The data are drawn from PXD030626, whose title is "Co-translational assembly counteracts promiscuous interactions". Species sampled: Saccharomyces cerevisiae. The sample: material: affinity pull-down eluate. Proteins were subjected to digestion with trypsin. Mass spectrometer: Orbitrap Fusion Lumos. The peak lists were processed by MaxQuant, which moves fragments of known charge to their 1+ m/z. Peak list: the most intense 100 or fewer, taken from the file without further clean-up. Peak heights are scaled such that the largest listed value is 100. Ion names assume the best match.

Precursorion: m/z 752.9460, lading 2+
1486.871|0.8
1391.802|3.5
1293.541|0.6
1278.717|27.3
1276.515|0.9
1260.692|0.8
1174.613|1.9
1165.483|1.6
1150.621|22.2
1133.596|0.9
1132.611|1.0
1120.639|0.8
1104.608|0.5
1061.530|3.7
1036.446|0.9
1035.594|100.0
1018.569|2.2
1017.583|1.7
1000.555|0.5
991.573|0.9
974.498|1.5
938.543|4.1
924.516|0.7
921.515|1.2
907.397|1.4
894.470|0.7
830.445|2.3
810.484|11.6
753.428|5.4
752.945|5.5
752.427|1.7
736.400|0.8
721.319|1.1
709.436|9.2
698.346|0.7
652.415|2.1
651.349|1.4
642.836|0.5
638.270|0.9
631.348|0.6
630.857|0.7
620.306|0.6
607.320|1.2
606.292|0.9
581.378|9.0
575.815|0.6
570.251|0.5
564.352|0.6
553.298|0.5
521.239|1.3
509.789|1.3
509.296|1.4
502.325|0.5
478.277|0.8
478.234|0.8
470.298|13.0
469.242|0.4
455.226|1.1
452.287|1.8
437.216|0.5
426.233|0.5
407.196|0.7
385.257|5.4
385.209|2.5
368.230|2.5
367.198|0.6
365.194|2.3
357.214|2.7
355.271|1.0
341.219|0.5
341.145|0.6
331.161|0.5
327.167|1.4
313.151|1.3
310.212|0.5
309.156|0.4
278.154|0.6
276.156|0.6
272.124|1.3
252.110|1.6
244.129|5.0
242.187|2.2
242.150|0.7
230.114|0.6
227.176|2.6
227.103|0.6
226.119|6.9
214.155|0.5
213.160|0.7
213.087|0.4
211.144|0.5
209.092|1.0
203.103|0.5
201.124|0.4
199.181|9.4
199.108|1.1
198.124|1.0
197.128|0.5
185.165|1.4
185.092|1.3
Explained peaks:
385.257 → y(3)
581.378 → y(5)
652.415 → y(6)
709.436 → y(7)
810.484 → y(8)
938.543 → y(9)
1035.594 → y(10)
1150.621 → y(11)
575.815 → y(11)(2+)
1278.717 → y(12)
1391.802 → y(13)
227.176 → b(2)
355.271 → b(3)
470.298 → b(4)
924.516 → b(9)
1120.639 → b(11)
368.230 → y(3)-17
564.352 → y(5)-17
921.515 → y(9)-17
1017.583 → y(10)-18
1018.569 → y(10)-17
509.296 → y(10)-18(2+)
509.789 → y(10)-17(2+)
1132.611 → y(11)-18
1133.596 → y(11)-17
630.857 → y(12)-18(2+)
631.348 → y(12)-17(2+)
452.287 → b(4)-18
199.181 → a(2)
752.945 → prec(2+)
185.092 → internal DP-28
197.128 → internal PV
198.124 → internal PQ-28
211.144 → internal PL
213.087 → internal DP
226.119 → internal PQ
230.114 → internal QT
242.187 → internal IK
244.129 → internal KD
309.156 → internal PQT-18
310.212 → internal VPL
327.167 → internal PQT
341.145 → internal DPQ
357.214 → internal IKD
455.226 → internal PQTGA
469.242 → internal KDPQ
Top hit: IIKDPQTGAPVPLR, secure
Elemental formula: C68H117N19O19
Error: +0.1 ppm
Bond coverage: 10 of 13
Source protein: Acetyl-CoA carboxylase (ACC1, Q00955)
Position in protein: 1428-1441
Organism: Saccharomyces cerevisiae
Measured neutral mass: 1503.877 Da
Cleavage: one end was not made by the enzyme
Order not shown by the fragments: P10-V11, P12-R14